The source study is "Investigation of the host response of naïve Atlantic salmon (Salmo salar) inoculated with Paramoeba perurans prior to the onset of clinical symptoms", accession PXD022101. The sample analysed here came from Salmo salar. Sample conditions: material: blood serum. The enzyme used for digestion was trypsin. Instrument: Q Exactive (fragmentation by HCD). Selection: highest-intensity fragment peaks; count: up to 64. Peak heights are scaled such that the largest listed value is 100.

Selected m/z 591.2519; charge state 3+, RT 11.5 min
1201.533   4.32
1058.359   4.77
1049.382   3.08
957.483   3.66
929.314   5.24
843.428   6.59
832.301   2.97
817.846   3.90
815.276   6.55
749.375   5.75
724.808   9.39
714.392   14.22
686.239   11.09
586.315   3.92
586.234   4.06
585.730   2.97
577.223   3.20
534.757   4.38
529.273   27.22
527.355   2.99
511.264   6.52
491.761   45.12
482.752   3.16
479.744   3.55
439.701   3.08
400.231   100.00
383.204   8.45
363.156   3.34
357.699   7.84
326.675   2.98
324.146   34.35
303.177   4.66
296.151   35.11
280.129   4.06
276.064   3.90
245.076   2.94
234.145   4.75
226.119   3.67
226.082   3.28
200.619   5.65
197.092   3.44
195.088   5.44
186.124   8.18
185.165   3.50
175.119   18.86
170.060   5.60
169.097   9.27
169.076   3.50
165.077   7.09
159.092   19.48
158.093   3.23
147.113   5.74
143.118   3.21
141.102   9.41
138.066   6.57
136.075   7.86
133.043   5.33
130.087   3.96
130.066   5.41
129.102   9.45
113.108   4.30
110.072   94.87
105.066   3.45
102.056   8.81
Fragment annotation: {"175.119": "y1", "303.177": "y3", "400.231": "y4", "200.619": "y4(2+)", "529.273": "y5", "714.392": "y6", "357.699": "y6(2+)", "843.428": "y7", "957.483": "y8", "1201.533": "y10", "724.808": "y12(2+)", "817.846": "y13(2+)", "324.146": "b2", "686.239": "b5", "815.276": "b6", "929.314": "b7", "1058.359": "b8", "158.093": "y1-NH3", "383.204": "y4-NH3", "511.264": "y5-H2O", "534.757": "y9-H2O(2+)", "296.151": "a2", "226.119": "int PGA", "245.076": "int DE", "276.064": "int C(cam)D", "102.056": "E immonium", "110.072": "H immonium", "133.043": "C(cam) immonium", "159.092": "W immonium"}
ID: HWSC(cam)DENEK(cam)EPGAR, 90%
Modifications: carbamidomethylation on C4 and carbamidomethylation on K9; Intensity explained: 69%; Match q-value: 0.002; Source protein: Alpha-2-HS-glycoprotein 1 (ahsg1, A0A1S3KKE9); Precursor neutral mass: 1770.734 Da; Stretches of unproven order: S3-C4, G12-A13